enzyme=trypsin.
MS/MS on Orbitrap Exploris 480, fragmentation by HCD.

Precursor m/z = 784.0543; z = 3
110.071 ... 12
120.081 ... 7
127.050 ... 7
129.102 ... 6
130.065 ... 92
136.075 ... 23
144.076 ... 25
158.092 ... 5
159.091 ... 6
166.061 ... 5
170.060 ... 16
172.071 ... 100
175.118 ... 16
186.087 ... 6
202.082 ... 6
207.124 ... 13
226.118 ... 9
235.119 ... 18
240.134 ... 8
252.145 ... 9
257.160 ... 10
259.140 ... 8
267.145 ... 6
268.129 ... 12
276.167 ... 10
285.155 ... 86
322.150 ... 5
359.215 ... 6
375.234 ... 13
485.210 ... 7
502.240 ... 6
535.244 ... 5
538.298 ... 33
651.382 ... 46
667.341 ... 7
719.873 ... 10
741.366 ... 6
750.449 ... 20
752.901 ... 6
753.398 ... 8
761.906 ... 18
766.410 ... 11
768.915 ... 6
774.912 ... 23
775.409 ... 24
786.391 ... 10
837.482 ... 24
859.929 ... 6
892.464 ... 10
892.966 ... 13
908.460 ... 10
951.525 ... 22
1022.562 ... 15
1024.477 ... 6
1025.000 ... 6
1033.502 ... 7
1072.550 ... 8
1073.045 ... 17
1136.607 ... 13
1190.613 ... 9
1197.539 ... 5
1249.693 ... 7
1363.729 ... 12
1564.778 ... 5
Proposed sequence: NGIYSPHW[Dioxidation]NLNANSVIYVTR (85%)
Molecular formula: C105H156N30O32; Precursor error: -3.9 ppm; Matched intensity: 63%; Cleavages seen: 16 of 19; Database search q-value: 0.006; Order not shown by the fragments: N1-G2, Y4-S5, H7-W8
Matched peaks: Imm-H (110.071), Imm-Y (136.075), a_2 (144.076), y_1-NH3 (158.092), Imm-W (159.091), b_2 (172.071), y_1 (175.118), int NA (186.087), int NS (202.082), int PH-CO (207.124), int PH (235.119), a_3 (257.160), y_2-NH3 (259.140), b_3-H2O (267.145), b_3-NH3 (268.129), y_2 (276.167), b_3 (285.155), int SPH (322.150), y_3 (375.234), b_8-H2O(2+) (485.210), y_4 (538.298), y_5 (651.382), y_6 (750.449), y_7 (837.482), y_14(2+) (859.929), y_15(2+) (908.460), y_8 (951.525), y_9 (1022.562), y_17-NH3(2+) (1025.000), y_17(2+) (1033.502), y_10 (1136.607), b_10-NH3 (1197.539), y_11 (1249.693), y_12 (1363.729), y_13-NH3 (1564.778)